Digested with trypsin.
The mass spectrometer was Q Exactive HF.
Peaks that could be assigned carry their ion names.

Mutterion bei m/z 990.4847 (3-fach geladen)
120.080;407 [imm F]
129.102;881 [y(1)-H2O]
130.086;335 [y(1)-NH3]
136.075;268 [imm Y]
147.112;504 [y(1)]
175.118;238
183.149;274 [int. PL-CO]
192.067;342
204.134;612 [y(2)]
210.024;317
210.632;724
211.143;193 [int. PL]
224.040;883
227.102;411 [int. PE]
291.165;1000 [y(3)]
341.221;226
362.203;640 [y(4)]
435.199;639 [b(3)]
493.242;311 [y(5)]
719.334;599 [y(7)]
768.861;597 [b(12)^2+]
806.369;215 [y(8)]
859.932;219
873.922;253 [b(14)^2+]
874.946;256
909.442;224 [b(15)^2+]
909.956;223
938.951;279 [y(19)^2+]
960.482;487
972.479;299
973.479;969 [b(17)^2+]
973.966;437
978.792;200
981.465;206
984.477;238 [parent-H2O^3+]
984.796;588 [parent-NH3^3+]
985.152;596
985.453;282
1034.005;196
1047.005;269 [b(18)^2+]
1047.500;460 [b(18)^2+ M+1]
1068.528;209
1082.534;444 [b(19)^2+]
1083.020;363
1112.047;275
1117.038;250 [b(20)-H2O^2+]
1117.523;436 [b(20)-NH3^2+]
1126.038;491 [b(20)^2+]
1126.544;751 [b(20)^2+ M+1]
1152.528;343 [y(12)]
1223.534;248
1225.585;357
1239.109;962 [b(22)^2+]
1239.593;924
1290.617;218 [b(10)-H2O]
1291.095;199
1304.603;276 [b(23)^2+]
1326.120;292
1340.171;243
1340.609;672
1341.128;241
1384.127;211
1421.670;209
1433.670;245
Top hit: YRDERYPLQSPMPLAGAFASPEMASGK, high, 99%
Elemental formula: C131H201N35O40S2 | Mass error: +3.7 ppm | Backbone bonds with an ion: 14 of 26 | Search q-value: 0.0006 | Measured neutral mass: 2968.432 Da